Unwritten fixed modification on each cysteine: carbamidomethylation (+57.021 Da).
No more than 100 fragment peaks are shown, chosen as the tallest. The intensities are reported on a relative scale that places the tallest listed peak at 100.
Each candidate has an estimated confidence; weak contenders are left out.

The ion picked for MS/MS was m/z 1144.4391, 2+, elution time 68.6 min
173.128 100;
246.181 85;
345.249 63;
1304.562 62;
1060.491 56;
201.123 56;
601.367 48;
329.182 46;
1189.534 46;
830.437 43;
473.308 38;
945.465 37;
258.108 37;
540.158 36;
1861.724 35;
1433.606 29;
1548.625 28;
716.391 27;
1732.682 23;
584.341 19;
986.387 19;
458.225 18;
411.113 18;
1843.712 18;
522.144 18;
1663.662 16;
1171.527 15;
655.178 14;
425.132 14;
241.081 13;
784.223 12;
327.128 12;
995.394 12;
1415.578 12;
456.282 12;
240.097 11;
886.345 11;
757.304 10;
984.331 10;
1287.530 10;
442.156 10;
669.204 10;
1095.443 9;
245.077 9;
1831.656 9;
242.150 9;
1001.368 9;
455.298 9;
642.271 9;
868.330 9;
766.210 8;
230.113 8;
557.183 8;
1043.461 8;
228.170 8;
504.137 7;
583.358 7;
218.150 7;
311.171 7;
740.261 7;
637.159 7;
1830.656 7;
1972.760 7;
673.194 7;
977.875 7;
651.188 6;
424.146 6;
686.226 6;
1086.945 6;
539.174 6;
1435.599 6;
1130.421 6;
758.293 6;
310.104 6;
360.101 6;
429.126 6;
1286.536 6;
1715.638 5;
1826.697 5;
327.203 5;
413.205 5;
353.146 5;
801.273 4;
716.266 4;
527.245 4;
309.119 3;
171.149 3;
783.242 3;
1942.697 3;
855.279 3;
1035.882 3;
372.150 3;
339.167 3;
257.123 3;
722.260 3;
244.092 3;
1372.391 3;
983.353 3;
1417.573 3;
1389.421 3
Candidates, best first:
  SLQES(+79.97)DDEDEDDNDQQVVK: high
Mods: phosphorylation on S5; Formula: C86H135N24O47P; Monoisotopic mass: 2286.8649 Da; Error: -0.5 ppm; Intensity explained: 73%; Bond coverage: 16 of 18; From protein: SRP54-type proteins GTP-binding domain-containing protein (CELE_F38A1.8, G4RYA5); Position in protein: 291-309; Species: Caenorhabditis elegans; Observed mass: 2286.864 Da
Labelled peaks:
y(2): 246.181
y(3): 345.249
y(4): 473.308
y(5): 601.367
y(6): 716.391
y(7): 830.437
y(8): 945.465
y(9): 1060.491
y(10): 1189.534
y(11): 1304.562
y(12): 1433.606
y(13): 1548.625
y(14): 1663.662
y(15): 1830.656
b(2): 201.123
b(3): 329.182
b(4): 458.225
b(7): 855.279
y(2)-H2O: 228.170
y(4)-H2O: 455.298
y(4)-NH3: 456.282
y(5)-NH3: 584.341
y(9)-NH3: 1043.461
y(10)-H2O: 1171.527
y(11)-NH3: 1287.530
y(15)-H3PO4: 1732.682
y(16)-H3PO4: 1861.724
y(17)-H3PO4++: 995.394
b(3)-H2O: 311.171
b(5)-H3PO4: 527.245
b(6)-H3PO4: 642.271
b(7)-H3PO4: 757.304
b(8)-H3PO4: 886.345
b(9)-H3PO4: 1001.368
b(10)-H3PO4: 1130.421
a(2): 173.128
precursor-H3PO4++: 1095.443
int QE-CO: 230.113
int QE-H2O: 240.097
int LQ: 242.150
int DQ: 244.092
int DE: 245.077
int QQ: 257.123
int QE: 258.108
int QVV: 327.203
int DDE: 360.101
int DQQ: 372.150
y(15) isotope: 1831.656

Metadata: The sample comes from Caenorhabditis elegans. Peptides were generated by digestion with trypsin. Spectra were recorded on Q Exactive HF using HCD fragmentation.